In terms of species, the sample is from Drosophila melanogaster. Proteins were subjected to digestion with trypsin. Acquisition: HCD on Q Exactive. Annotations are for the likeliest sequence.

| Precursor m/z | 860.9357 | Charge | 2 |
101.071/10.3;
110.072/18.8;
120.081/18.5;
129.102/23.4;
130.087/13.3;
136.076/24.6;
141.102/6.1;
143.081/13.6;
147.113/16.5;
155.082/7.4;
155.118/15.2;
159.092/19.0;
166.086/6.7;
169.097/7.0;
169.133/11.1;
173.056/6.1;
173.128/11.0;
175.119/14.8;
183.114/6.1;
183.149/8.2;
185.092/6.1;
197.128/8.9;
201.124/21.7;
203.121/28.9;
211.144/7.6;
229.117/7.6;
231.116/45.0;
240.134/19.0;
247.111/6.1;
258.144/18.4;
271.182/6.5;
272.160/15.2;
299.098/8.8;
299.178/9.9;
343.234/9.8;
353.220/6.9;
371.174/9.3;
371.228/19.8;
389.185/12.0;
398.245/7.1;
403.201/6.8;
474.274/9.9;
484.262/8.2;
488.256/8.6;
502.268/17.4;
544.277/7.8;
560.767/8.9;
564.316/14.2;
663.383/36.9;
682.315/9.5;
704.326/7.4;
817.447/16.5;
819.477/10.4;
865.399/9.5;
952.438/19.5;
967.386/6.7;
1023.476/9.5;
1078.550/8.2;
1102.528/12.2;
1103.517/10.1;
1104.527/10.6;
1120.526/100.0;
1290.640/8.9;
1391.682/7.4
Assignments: 147.113: y1 +K, 865.399: y7, 952.438: y8 +S, 1023.476: y9 +A, 1120.526: y10 +P, 560.767: y10++, 1290.640: y12 +GL, 1391.682: y13 +T, 231.116: b2 +VM, 488.256: b5 +VTG, 129.102: y1-H2O, 130.087: y1-NH3, 704.326: y5-NH3, 203.121: a2, 240.134: internal VTG-H2O, 258.144: internal VTG, 272.160: internal TGL, 371.228: internal VTGL, 389.185: internal MVTG, 101.071: imm Q, 159.092: imm W
Likeliest peptide: VMVTGLPASGSW[Dioxidation]QDLK
Conf.: 0.80
Close rivals: other [0.20]
Precursor neutral mass: 1719.857 Da